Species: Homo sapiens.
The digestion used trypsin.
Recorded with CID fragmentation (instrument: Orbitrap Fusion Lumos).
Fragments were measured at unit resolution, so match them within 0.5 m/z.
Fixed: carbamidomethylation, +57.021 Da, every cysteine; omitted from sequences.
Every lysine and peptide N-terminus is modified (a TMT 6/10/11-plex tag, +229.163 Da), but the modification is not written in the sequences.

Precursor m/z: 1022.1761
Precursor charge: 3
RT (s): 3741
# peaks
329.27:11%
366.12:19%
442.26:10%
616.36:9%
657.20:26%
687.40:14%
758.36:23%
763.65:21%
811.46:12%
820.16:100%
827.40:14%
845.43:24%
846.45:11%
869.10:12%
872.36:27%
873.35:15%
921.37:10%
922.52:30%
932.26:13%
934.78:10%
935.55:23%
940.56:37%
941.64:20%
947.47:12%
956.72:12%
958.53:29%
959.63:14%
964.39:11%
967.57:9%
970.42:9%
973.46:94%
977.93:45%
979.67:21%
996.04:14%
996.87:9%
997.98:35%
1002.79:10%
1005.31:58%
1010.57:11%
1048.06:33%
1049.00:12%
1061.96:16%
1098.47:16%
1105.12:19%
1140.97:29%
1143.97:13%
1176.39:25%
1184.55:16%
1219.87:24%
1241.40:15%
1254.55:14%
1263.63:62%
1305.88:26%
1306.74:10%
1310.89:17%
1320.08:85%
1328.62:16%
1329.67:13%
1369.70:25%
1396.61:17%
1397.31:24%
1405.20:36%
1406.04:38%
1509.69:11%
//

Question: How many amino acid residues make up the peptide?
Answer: Its length is 28 residues.

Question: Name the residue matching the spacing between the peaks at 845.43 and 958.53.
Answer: It works out to 113.10, which fits leucine or isoleucine (L/I) (residue mass 113.08).

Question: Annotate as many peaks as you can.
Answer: 970.42 -> y9+, 869.10 -> y16++, 1005.31 -> y19++, 329.27 -> b1+, 442.26 -> b2+, 616.36 -> b4+, 687.40 -> b5+, 758.36 -> b6+, 845.43 -> b7+, 958.53 -> b8+, 1328.62 -> b12+, 1048.06 -> b19++, 1184.55 -> b22++, 1241.40 -> b24++, 1305.88 -> b25++, 872.36 -> y9-H3PO4+, 1098.47 -> y11-H3PO4+, 1254.55 -> y12-H3PO4+, 820.16 -> y16-H3PO4++, 1105.12 -> y22-H3PO4++, 1320.08 -> y27-H3PO4++, 827.40 -> b7-H2O+, 940.56 -> b8-H2O+, 1396.61 -> b27-H3PO4++, 846.45 -> b7+ iso1, 873.35 -> y9-H3PO4+ iso1, 941.64 -> b8-H2O+ iso1, 959.63 -> b8+ iso1, 1329.67 -> b12+ iso1

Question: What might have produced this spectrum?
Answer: VLSSAASLPGSELPSSRPEGSQGGELS(+79.97)R (confidence 0.85); VLSSAASLPGSELPSSRPEGS(+79.97)QGGELSR (confidence 0.15)

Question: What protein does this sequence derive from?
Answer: Protein transport protein Sec16A (SEC16A, O15027), residues 2265 to 2292.

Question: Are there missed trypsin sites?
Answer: Zero.

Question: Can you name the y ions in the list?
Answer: y9, y16 and y19.

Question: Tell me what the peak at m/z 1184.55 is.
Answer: The identity of the m/z 1184.55 peak is b22++: the first 22 residues (VLSSAASLPGSELPSSRPEGSQ), charge 2+.